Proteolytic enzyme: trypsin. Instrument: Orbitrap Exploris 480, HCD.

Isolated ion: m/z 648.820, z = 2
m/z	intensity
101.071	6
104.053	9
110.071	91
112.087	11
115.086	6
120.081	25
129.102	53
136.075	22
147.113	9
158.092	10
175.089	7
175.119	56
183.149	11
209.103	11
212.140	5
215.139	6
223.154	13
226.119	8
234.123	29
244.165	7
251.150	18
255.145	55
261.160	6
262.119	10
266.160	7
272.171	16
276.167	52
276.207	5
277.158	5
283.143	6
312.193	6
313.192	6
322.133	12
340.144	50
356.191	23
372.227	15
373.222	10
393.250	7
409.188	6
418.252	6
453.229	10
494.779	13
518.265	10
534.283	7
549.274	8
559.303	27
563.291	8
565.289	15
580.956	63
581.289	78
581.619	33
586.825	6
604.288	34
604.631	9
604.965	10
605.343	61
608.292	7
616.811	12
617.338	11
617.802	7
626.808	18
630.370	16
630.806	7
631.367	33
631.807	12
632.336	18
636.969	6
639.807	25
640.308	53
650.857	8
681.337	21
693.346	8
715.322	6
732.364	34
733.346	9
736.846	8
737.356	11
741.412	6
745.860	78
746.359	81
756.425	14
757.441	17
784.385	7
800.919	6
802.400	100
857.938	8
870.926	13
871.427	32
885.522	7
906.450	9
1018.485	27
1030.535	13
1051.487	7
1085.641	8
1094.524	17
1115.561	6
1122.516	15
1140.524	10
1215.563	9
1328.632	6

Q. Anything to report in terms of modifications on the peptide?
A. No reportable modification.

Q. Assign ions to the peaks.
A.
Imm-Q: 101.071
Imm-R-NH3: 112.087
Imm-F: 120.081
y1-NH3+: 158.092
y1+: 175.119
a2+: 234.123
b2+: 262.119
b3+: 409.188
y9++: 518.265
b4+: 565.289
y6+: 604.288
precursor-H2O++: 639.807
precursor-NH3++: 640.308
b5+: 693.346
y7-NH3+: 715.322
y8-NH3+: 871.427
y9-NH3+: 1018.485
b9+: 1051.487
a10+: 1094.524
b10+: 1122.516

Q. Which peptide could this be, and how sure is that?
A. NFFRQPCGTAR
Probability: 99%